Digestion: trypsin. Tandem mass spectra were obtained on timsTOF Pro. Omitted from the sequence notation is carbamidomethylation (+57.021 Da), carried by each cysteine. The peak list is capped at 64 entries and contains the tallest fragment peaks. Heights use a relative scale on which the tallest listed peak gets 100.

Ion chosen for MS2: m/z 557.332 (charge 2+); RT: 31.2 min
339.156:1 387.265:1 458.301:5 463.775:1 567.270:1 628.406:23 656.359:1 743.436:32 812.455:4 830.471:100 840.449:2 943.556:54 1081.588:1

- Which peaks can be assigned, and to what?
  387.265 → y3 +LVR
458.301 → y4 +A
628.406 → y6 +AV
743.436 → y7 +D
830.471 → y8 +S
943.556 → y9 +L
656.359 → b7
812.455 → y8-H2O
463.775 → y9-NH3 2+

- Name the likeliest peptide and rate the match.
  AVLSDAVALVR (99%)

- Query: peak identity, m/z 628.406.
  The peak at m/z 628.406 is assigned to y6, which represents the last 6 residues (AVALVR), charge 1+.